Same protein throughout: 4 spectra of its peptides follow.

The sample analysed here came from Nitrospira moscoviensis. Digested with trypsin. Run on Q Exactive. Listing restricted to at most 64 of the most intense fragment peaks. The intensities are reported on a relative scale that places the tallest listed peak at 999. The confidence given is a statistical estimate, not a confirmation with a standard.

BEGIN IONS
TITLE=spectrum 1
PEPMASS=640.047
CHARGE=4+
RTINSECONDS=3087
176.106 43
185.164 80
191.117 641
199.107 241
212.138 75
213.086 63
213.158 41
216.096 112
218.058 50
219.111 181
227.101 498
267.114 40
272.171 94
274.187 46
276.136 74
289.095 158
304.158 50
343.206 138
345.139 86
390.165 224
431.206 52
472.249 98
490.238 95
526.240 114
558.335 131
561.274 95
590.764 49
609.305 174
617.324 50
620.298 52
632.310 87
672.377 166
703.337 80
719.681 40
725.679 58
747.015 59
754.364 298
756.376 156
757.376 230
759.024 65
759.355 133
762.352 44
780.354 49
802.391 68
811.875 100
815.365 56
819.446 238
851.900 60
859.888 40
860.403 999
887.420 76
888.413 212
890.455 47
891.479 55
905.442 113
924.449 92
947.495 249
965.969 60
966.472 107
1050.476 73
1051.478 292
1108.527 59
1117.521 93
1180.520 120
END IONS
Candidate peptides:
* AFTNEM[+15.9949]KPDAYRPDTTAAAWER 99%
What each peak is: y2 304.158; y3 490.238; y4 561.274; y5 632.310; y8 905.442; y10 1117.521; y13^2 754.364; y14^2 811.875; y15^2 860.403; y16^2 924.449; y20^3 780.354; b2 219.111; y8-17 888.413; a2 191.117; int. TNE 345.139

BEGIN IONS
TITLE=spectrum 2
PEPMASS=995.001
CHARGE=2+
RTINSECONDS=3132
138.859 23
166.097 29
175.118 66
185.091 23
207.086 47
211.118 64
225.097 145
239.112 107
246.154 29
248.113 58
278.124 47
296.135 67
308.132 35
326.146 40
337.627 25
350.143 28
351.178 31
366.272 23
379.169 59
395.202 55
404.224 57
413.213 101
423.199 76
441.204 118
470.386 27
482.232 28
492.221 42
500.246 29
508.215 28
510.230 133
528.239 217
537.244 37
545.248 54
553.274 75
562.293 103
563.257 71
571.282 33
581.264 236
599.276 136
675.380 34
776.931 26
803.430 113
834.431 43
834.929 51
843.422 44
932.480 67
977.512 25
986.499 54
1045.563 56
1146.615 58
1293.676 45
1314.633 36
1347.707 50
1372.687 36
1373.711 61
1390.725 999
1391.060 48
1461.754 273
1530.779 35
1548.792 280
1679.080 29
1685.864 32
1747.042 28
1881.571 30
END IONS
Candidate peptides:
* TTTHSAPFTLEQIGTGTAR 99%
What each peak is: y1 175.118; y2 246.154; y4 404.224; y6 562.293; y7 675.380; y8 803.430; y9 932.480; y10 1045.563; y11 1146.615; y12 1293.676; y13 1390.725; y14 1461.754; y15 1548.792; y16 1685.864; y16^2 843.422; b4 441.204; b5 528.239; b6 599.276; b12 1314.633; y13-17 1373.711; y15-18 1530.779; y16-18^2 834.431; y16-17^2 834.929; b2-18 185.091; b4-18 423.199; b5-18 510.230; b6-18 581.264; a4 413.213; a5 500.246; a6 571.282; prec-17^2 986.499; int. HS-18 207.086; int. TH-28 211.118; int. HS 225.097; int. TH 239.112; int. HSA-18 278.124; int. HSA 296.135; int. THS-18 308.132; int. THS 326.146

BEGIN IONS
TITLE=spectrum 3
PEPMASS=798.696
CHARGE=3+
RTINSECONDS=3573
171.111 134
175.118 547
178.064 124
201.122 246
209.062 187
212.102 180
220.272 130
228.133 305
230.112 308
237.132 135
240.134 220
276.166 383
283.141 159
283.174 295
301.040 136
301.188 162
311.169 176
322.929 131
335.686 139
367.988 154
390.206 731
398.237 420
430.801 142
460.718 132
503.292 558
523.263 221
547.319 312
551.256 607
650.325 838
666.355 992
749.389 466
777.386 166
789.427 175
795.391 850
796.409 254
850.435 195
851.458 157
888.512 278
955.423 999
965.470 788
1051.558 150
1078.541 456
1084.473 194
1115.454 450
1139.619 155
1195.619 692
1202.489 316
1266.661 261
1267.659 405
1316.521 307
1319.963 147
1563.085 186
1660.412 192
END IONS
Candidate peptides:
* LNDAHVVTDINSC[+57.0215]C[+57.0215]EYLNTR 99%
What each peak is: y1 175.118; y2 276.166; y3 390.206; y4 503.292; y5 666.355; y6 795.391; y7 955.423; y8 1115.454; y9 1202.489; y10 1316.521; b2 228.133; b5 551.256; b6 650.325; b7 749.389; b8 850.435; b9 965.470; b10 1078.541; y6-18 777.386; int. VT 201.122; int. HV 237.132
Likely also present: AGTVAGSYVLEGTITR [z=2] - b3 230.112; y5 547.319; y8 888.512; y11 1195.619; y12 1266.661

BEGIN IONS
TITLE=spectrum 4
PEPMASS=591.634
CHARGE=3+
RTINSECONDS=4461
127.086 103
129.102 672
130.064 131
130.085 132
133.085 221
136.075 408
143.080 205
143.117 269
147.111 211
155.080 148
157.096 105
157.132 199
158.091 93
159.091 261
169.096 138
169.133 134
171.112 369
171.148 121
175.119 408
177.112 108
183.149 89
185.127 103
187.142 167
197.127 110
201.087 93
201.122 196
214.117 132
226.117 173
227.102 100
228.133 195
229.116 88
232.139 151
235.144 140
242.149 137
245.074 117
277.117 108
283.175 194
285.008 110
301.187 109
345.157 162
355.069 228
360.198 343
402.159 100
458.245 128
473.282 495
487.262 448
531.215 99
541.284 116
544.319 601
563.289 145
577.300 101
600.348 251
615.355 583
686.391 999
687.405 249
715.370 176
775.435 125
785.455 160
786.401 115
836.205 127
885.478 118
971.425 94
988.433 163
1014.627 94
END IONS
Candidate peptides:
* LGGMVTANDEVAAALQGR 99%
What each peak is: y1 175.119; y2 232.139; y3 360.198; y4 473.282; y5 544.319; y6 615.355; y7 686.391; y8 785.455; b2 171.112; b3 228.133; b5 458.245; b10 988.433; y1-17 158.091; y11-18^2 563.289; b6-18 541.284; a2 143.117; int. AA 143.080; int. AL-28 157.132; int. AL 185.127; int. VT 201.122; int. AAA 214.117; int. EV 229.116; int. LQ 242.149; int. DE 245.074; int. GGMV 345.157; int. TAND 402.159

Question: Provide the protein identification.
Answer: Putative Carboxymethylenebutenolidase (NITMOv2_2241, A0A0K2GDG4).

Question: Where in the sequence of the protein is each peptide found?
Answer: TTTHSAPFTLEQIGTGTAR (2-20), LGGMVTANDEVAAALQGR (101-118), LNDAHVVTDINSCCEYLNTR (119-138), AFTNEMKPDAYRPDTTAAAWER (233-254).

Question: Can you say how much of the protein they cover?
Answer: 79 of 266 residues, which is 30%.